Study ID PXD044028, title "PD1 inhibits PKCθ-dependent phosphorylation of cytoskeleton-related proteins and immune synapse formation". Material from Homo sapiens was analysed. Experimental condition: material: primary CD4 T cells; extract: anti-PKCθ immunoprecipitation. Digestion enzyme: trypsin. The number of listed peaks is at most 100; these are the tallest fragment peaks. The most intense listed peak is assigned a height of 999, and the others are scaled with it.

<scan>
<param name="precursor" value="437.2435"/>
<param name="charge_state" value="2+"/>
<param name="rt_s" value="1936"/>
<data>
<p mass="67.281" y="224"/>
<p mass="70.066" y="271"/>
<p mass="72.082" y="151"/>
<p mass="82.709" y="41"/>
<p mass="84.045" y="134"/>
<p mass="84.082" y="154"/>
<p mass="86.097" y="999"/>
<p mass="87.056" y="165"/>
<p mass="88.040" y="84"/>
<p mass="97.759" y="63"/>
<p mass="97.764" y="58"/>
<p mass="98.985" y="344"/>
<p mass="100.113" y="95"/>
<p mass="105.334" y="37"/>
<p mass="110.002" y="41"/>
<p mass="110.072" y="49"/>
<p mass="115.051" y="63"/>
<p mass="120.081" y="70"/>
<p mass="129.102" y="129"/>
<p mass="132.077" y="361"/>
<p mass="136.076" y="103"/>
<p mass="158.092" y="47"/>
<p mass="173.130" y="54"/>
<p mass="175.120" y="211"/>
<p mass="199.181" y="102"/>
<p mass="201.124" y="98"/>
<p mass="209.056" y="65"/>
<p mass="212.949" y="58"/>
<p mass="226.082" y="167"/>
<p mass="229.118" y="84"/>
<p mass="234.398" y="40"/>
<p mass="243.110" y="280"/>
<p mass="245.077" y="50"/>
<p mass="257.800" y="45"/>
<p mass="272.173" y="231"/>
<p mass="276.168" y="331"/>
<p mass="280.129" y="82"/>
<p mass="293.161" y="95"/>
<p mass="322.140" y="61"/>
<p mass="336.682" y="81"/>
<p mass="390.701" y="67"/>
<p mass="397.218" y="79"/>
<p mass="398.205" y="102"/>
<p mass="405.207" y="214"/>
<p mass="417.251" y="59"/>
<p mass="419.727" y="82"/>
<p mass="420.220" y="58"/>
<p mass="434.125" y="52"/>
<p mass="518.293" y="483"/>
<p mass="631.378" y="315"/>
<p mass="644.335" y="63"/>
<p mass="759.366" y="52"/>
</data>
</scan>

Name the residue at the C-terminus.
It is arginine (R).

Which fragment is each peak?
{"immonium E-H2O": 84.05, "immonium L/I": 86.10, "a1": 87.06, "y1-NH3": 158.09, "y1": 175.12, "b2-NH3": 226.08, "b2": 243.11, "y2": 276.17, "y3": 405.21, "y4": 518.29, "y5": 631.38}

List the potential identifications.
NQLLETR, probability 0.99

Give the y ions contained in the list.
y1, y2, y3, y4 and y5.

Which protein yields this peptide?
Keratin, type II cytoskeletal 80 (KRT80, Q6KB66), residues 108 to 114.